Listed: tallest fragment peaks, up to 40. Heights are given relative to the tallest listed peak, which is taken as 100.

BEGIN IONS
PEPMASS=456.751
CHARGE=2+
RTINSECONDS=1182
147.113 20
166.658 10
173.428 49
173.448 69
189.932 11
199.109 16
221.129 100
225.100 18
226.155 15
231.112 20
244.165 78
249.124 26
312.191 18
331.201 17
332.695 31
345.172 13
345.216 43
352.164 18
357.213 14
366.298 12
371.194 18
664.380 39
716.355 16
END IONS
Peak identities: 147.113 -> y1, 221.129 -> a2, 225.100 -> HS internal, 226.155 -> y2-H2O, 231.112 -> b2-H2O, 244.165 -> y2, 249.124 -> b2, 331.201 -> y3, 332.695 -> y6++, 664.380 -> y6
Candidate: TFPVHSPK
Match probability: 0.95
Next best: n/a
PTMs: none | Explained intensity: 54% | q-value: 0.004 | Protein match: Large ribosomal subunit protein bL19 (rplS, Q18BC1) | Residues: 73-80 | Stretches of unproven order: T1-F2, P3-H5

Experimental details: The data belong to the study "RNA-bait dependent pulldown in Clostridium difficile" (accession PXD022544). Biological source: Clostridioides difficile 630. The sample: strain: 630; material: cell lysate; extract: RNA-bait pull-down eluate (streptavidin beads). Digestion was done with trypsin. Fragmentation by HCD; spectra measured on Orbitrap Fusion.